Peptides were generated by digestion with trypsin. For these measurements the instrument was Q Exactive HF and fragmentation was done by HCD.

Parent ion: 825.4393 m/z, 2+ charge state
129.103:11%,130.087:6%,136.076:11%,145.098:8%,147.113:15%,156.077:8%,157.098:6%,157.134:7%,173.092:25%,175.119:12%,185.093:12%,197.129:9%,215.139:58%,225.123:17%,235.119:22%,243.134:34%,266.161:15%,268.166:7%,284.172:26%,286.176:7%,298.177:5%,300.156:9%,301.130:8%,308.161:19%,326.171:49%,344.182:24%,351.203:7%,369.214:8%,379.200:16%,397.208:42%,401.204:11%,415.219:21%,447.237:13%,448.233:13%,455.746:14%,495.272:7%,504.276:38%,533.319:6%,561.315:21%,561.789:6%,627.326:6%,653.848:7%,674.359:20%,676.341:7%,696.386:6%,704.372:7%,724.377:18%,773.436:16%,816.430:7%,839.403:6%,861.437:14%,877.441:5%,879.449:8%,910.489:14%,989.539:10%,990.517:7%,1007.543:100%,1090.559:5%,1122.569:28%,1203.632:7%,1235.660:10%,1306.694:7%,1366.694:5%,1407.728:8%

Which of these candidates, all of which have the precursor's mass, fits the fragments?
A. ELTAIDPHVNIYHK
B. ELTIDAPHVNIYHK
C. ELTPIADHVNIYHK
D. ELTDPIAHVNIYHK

Answer: A

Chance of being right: 0.99
What each peak is:
129.103  y1-H2O+
130.087  y1-NH3+
136.076  imm Y
145.098  int(TA-CO)
147.113  y1+
173.092  int(TA)
215.139  a2+
225.123  b2-H2O+
235.119  int(PH)
243.134  b2+
266.161  y2-H2O+
268.166  int(LTA-H2O)
284.172  y2+
286.176  int(LTA)
300.156  int(AID)
301.130  int(YH)
326.171  b3-H2O+
344.182  b3+
397.208  b4-H2O+
401.204  int(TAID)
415.219  b4+
447.237  y3+
448.233  int(PHVN)
455.746  y7++
504.276  y8++
561.315  int(PHVNI)
561.789  y9++
653.848  y11++
674.359  y5+
704.372  y12++
724.377  int(PHVNIY)
773.436  y6+
816.430  p-H2O++
877.441  b8+
910.489  y7+
990.517  y8-NH3+
1007.543  y8+
1090.559  b10+
1122.569  y9+
1203.632  b11+
1235.660  y10+
1306.694  y11+
1366.694  b12+
1407.728  y12+